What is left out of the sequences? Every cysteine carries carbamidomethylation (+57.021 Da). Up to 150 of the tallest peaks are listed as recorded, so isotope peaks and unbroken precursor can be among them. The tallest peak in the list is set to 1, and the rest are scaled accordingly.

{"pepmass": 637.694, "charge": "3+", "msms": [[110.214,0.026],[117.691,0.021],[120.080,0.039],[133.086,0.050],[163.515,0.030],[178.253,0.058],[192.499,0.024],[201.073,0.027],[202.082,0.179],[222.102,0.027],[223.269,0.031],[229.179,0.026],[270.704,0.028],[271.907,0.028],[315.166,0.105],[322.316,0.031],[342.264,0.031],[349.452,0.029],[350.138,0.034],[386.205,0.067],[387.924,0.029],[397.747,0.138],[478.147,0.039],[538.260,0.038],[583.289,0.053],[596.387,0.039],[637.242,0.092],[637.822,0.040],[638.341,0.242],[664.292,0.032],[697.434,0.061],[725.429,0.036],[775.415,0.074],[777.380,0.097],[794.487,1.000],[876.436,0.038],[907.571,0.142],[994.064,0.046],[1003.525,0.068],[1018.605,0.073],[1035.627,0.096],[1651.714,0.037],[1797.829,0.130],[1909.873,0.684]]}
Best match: SNLAYDIVQLPTGLTGIK(+8) (0.99)
Elemental formula: C80[13C]6H143N19[15N]2O27 | Theoretical neutral mass: 1910.0604 Da | Matched intensity: 48% | Cleavages seen: 10 of 17 | Species: Homo sapiens
Fragment ions: 202.082 = b2 | 315.166 = b3 | 386.205 = b4 | 397.747 = y8^2 | 596.387 = y6 | 664.292 = b6 | 697.434 = y7 | 777.380 = b7 | 794.487 = y8 | 907.571 = y9 | 1018.605 = y10-NH3 | 1035.627 = y10

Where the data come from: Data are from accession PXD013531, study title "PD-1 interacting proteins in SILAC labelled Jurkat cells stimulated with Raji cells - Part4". Species: Homo sapiens. Sample details: strain: Jurkat T cells with heavy-labelled Raji B cells; material: PD-1-OST affinity-purified complexes from cell lysate; extract: Strep-Tactin affinity purification. The peptides come from proteins digested with trypsin. The peptides were measured on Orbitrap Fusion Lumos. Fragment m/z values are singly charged equivalents where a charge could be assigned, and as recorded otherwise.